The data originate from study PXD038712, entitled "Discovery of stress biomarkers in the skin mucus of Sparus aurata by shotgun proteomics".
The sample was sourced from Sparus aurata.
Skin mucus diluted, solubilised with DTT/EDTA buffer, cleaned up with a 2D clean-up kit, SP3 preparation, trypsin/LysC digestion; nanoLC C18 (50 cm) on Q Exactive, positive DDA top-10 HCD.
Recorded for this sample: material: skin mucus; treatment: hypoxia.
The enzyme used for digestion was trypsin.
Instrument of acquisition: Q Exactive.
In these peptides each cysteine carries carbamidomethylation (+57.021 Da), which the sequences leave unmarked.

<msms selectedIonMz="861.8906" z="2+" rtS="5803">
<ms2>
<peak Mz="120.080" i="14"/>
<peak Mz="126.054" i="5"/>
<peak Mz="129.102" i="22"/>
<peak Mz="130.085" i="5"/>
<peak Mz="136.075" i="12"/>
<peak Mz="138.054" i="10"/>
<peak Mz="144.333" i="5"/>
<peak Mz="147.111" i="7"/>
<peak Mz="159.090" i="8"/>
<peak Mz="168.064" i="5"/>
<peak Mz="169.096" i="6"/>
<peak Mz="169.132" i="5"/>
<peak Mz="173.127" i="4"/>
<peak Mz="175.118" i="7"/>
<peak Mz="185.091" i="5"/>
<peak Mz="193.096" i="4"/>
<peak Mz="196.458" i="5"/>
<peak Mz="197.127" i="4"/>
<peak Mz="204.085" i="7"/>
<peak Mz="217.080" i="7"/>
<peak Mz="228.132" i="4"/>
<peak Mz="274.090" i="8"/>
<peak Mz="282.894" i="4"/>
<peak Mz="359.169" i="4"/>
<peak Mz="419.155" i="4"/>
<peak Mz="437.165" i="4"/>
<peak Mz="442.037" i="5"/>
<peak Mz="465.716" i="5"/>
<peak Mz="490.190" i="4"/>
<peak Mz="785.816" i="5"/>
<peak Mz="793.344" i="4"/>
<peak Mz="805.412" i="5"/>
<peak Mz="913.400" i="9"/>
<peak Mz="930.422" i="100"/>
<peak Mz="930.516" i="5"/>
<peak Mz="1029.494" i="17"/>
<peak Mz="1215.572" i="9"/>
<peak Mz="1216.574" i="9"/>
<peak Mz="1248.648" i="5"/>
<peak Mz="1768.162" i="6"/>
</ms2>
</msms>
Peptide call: GYDTAWVPPNCGMVR
Certainty: good
Elemental formula: C75H111N21O22S2; Mass error: +0.7 ppm; Explained intensity: 59%; Cleavages seen: 5 of 14; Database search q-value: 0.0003; Measured neutral mass: 1721.767 Da; Order taken from the database: G1-T4, P8-V14
Matched peaks:
  175.118 y1
  930.422 y8
  465.716 y8²⁺
  1029.494 y9
  1215.572 y10
  437.165 b4
  793.344 b7
  913.400 y8-NH3
  419.155 b4-H2O
  490.190 b5-H2O
  193.096 a2
  169.132 internal VP-CO
  197.127 internal VP
  217.080 internal DT
  359.169 internal TAW
  136.075 immonium Y
  159.090 immonium W
  1216.574 y10+i